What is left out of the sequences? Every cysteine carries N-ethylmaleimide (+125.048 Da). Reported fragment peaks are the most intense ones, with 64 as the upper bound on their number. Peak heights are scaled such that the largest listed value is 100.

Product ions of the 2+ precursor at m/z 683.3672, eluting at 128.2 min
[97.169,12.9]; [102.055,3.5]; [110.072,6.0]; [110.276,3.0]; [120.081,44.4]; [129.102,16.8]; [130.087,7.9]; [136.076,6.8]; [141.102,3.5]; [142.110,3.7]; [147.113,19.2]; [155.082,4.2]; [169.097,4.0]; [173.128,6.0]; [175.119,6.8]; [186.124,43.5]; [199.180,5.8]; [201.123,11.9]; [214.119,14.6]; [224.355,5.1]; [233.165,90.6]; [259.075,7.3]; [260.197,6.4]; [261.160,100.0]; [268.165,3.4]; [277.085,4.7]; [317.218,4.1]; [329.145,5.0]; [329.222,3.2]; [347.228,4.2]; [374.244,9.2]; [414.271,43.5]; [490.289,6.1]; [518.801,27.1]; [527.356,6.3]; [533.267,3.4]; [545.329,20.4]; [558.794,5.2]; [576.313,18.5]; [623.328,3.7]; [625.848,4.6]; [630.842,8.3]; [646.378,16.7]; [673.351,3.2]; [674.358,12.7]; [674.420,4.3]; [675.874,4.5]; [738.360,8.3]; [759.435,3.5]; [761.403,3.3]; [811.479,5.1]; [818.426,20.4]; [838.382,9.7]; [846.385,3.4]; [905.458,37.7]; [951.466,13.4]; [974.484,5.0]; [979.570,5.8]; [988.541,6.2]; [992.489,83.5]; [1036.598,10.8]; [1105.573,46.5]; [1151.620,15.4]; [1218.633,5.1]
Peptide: FLISSGDTPTSLK
How sure: 99%
Modifications: none
Molecular formula: C61H100N14O21
Theoretical neutral mass: 1364.7187 Da
Intensity explained: 60%
Cleavages seen: 10 of 12
Taxon: Drosophila melanogaster
Ions assigned:
120.081  imm. F
129.102  y1-H2O
130.087  y1-NH3
147.113  y1
173.128  internal IS-CO
201.123  internal IS
233.165  a2
260.197  y2
261.160  b2
329.222  y3-H2O
347.228  y3
374.244  b3
545.329  y5
646.378  y6
674.358  prec-H2O^2+
761.403  y7
818.426  y8
905.458  y9
974.484  y10-H2O
992.489  y10
1105.573  y11

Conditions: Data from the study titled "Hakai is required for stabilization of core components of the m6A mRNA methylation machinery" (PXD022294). Organism of origin: Drosophila melanogaster. Experimental condition: strain: S2R+; material: cells; genotype: control knockdown (lacZ dsRNA). The peptides result from digestion with trypsin. Acquisition: HCD on Q Exactive Plus.